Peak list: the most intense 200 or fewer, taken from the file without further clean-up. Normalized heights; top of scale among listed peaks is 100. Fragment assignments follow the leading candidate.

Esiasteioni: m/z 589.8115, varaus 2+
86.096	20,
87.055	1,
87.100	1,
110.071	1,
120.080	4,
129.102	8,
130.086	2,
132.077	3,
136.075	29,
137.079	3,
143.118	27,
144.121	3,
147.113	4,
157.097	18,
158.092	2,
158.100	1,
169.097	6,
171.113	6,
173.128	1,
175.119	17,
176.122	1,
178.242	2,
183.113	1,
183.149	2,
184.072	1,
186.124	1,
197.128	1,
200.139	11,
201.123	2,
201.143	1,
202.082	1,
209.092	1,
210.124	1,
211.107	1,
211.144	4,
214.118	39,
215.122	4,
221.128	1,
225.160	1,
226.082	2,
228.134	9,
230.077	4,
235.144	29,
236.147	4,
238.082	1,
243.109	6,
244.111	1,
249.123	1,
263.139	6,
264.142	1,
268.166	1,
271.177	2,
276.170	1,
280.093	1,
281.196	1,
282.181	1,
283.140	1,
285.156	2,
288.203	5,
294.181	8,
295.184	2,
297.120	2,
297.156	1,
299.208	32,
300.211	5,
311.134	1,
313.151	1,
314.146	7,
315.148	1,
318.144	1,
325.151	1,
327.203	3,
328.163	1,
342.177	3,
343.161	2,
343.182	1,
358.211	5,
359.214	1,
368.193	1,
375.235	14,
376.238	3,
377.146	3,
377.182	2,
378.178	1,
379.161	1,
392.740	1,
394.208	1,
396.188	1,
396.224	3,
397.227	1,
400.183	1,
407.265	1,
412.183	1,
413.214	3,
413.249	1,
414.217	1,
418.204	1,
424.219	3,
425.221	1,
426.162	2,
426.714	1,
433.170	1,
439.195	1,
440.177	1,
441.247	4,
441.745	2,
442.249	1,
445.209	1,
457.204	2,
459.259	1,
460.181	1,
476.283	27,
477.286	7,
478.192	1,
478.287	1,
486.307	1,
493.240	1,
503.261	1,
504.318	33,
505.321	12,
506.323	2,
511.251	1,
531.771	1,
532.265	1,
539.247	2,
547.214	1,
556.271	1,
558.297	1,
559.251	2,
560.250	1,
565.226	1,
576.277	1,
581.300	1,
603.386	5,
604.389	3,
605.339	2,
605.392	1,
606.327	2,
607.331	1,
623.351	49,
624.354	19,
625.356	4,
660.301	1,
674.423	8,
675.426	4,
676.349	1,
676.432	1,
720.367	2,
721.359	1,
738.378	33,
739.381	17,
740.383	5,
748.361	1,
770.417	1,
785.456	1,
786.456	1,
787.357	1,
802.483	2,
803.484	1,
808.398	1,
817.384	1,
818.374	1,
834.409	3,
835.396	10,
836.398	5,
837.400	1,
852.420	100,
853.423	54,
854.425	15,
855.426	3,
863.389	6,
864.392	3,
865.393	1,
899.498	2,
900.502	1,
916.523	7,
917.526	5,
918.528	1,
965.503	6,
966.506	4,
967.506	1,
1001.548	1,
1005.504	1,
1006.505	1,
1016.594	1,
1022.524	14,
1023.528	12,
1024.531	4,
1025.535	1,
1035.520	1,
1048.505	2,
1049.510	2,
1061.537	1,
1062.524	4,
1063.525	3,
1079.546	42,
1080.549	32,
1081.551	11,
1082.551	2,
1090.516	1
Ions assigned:
86.096: imm(L/I)
87.055: imm(N)
87.100: imm(L/I) iso1
120.080: imm(F)
129.102: a(2)
143.118: internal GI-CO
144.121: internal GI-CO iso1
157.097: b(2)
158.092: y(1)-NH3
158.100: b(2) iso1
171.113: internal GI
173.128: internal SI-CO
175.119: y(1)
176.122: y(1) iso1
183.113: internal SI-H2O
186.124: a(3)
200.139: internal IN-CO
201.123: internal SI
201.143: internal IN-CO iso1
202.082: internal ND-CO
214.118: b(3)
215.122: b(3) iso1
221.128: internal FT-CO
228.134: internal IN
230.077: internal ND
249.123: internal FT
271.177: y(2)-NH3
285.156: internal GIN
288.203: y(2)
299.208: a(4)
300.211: a(4) iso1
327.203: b(4)
342.177: internal GGIN
343.161: internal IND
343.182: internal GGIN iso1
358.211: y(3)-NH3
359.214: y(3)-NH3 iso1
375.235: y(3)
376.238: y(3) iso1
377.146: internal NDF
400.183: internal GIND
413.249: a(5)
418.204: y(7)-NH3²⁺
424.219: b(5)-NH3
425.221: b(5)-NH3 iso1
426.714: y(7)²⁺
441.247: b(5)
442.249: b(5) iso1
459.259: y(4)-NH3
476.283: y(4)
477.286: y(4) iso1
478.192: internal NDFT
478.287: y(4) iso2
539.247: b(6)-NH3
556.271: b(6)
581.300: precursor-NH3²⁺
605.339: y(5)-H2O
606.327: y(5)-NH3
607.331: y(5)-NH3 iso1
623.351: y(5)
624.354: y(5) iso1
625.356: y(5) iso2
720.367: y(6)-H2O
738.378: y(6)
739.381: y(6) iso1
740.383: y(6) iso2
787.357: b(8)-NH3
834.409: y(7)-H2O
835.396: y(7)-NH3
836.398: y(7)-NH3 iso1
837.400: y(7)-NH3 iso2
852.420: y(7)
853.423: y(7) iso1
854.425: y(7) iso2
855.426: y(7) iso3
965.503: y(8)
966.506: y(8) iso1
967.506: y(8) iso2
1005.504: y(9)-NH3
1006.505: y(9)-NH3 iso1
1022.524: y(9)
1023.528: y(9) iso1
1024.531: y(9) iso2
1025.535: y(9) iso3
1061.537: y(10)-H2O
1062.524: y(10)-NH3
1063.525: y(10)-NH3 iso1
1079.546: y(10)
1080.549: y(10) iso1
1081.551: y(10) iso2
1082.551: y(10) iso3
Sequence: VGGINDFTSIR 99%
Mods: none; Molecular formula: C51H83N15O17; Error: -0.6 ppm; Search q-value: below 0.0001
Probably co-isolated: YVNQAVPLFK, 2+, precursor 589.83. Ions: y(1) 147.113, b(2) 263.139, y(2) 294.181, b(3) 377.182, y(3) 407.265, y(4) 504.318, b(5) 576.277, y(5) 603.386, y(6) 674.423, y(7) 802.483, y(8) 916.523

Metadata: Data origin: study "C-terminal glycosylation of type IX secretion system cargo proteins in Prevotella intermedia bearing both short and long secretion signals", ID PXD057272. Source organism: Prevotella intermedia ATCC 25611 = DSM 20706. The sample: strain: ATCC 25611; medium: brain-heart infusion and tryptic soy broth with hemin, vitamin K and cysteine; time: 24 h growth. The digest was prepared with trypsin. Acquisition was done on Orbitrap Fusion Lumos.